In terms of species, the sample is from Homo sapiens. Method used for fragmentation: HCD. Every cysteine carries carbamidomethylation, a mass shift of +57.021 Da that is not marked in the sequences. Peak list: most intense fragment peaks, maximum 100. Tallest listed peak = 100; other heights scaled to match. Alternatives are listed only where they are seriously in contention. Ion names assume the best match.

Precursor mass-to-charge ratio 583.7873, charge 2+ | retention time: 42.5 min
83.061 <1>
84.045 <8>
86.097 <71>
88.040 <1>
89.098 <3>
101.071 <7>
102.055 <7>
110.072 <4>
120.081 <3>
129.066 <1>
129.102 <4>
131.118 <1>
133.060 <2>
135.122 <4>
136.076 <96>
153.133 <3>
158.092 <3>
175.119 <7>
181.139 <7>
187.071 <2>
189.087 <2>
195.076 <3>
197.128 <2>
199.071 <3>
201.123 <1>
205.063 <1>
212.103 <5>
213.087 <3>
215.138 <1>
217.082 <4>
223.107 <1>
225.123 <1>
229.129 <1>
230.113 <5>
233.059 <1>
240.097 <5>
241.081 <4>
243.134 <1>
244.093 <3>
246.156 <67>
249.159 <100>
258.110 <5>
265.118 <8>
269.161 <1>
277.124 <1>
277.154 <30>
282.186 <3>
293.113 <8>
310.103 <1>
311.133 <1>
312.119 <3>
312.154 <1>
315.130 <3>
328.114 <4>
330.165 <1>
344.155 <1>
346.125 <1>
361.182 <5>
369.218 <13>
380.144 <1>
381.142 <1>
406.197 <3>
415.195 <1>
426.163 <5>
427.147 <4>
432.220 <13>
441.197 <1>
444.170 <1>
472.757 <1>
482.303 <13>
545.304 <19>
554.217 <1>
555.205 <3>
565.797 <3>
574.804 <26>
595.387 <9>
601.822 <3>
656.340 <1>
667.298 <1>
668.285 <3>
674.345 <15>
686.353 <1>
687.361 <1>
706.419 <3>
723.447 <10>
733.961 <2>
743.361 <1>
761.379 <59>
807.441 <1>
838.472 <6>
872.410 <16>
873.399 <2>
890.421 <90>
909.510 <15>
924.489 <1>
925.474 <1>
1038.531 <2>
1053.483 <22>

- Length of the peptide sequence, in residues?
  The peptide is 10 residues long.

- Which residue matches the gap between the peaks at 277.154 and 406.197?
  For a gap of 129.043, the match is glutamate (E), with residue mass 129.043.

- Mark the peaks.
  175.12 y1+ +R, 246.16 y2+ +A, 361.18 y3+ +D, 432.22 y4+ +A, 545.30 y5+ +L, 674.35 y6+ +E, 761.38 y7+ +S, 890.42 y8+ +E, 1053.48 y9+ +Y, 277.15 b2+ +LY, 406.20 b3+ +E, 158.09 y1-NH3+, 229.13 y2-NH3+, 344.16 y3-NH3+, 415.20 y4-NH3+, 656.34 y6-H2O+, 743.36 y7-H2O+, 872.41 y8-H2O+, 873.40 y8-NH3+, 249.16 a2+, 187.07 internal-AD, 189.09 internal-ES-CO, 199.07 internal-ES-H2O, 215.14 internal-EL-CO, 217.08 internal-ES, 225.12 internal-EL-H2O, 243.13 internal-EL, 258.11 internal-ADA, 265.12 internal-YE-CO, 293.11 internal-YE, 312.15 internal-SEL-H2O, 328.11 internal-ESE-H2O, 330.17 internal-SEL, 346.13 internal-ESE, 380.14 internal-YES, 84.05 immonium E-H2O, 86.10 immonium L/I, 88.04 immonium D, 102.06 immonium E, 136.08 immonium Y

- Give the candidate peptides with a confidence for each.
  1. LYESELADAR [99%]